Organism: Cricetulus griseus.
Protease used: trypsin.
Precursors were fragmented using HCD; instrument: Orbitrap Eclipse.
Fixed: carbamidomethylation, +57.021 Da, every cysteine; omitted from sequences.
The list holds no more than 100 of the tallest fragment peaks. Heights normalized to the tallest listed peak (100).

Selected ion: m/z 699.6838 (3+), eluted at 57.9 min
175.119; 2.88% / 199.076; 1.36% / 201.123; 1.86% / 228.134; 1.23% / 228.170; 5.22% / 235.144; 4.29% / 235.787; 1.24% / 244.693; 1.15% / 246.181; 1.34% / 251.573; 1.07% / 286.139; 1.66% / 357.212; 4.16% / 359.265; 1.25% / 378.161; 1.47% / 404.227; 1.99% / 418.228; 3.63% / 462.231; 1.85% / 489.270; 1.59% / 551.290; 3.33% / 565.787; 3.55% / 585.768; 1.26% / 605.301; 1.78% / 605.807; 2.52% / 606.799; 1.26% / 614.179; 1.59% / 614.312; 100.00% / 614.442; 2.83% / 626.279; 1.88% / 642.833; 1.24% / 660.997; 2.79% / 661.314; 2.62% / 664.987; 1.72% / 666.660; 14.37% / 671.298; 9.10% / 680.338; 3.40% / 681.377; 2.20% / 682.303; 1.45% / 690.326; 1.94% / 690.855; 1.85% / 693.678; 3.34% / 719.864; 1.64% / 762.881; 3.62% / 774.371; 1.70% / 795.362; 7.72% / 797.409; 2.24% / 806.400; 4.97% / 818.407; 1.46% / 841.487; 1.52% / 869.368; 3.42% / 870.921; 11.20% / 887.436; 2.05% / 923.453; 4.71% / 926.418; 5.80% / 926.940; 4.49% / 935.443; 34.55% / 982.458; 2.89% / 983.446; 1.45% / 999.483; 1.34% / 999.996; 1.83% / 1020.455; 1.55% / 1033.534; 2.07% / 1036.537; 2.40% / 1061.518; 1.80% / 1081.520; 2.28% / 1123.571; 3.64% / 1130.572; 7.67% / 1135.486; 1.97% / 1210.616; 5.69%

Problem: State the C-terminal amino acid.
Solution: Arginine, symbol R.

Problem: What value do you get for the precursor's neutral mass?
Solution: The expression (m/z − 1.00728) × 3 evaluates to 2096.030 Da.

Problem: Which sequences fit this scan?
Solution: VKEESSNISSLKDEFTQR, secure, 99%

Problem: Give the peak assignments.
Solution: y16++ at 935.443; y17+++ at 666.660; y15++ at 870.921; y6 at 795.362; y10 at 1210.616; b2 at 228.170; y14++ at 806.400; y7 at 923.453; y16-NH3++ at 926.940; b3 at 357.212; y9 at 1123.571; y13++ at 762.881; y5 at 680.338; precursor-H2O+++ at 693.678; y4 at 551.290; y1 at 175.119; y10++ at 605.807; y8 at 1036.537; y14-H2O++ at 797.409; b8 at 887.436; y3 at 404.227; y7++ at 462.231; b10 at 1061.518; b7 at 774.371; y17++ at 999.483; b12-H2O++ at 642.833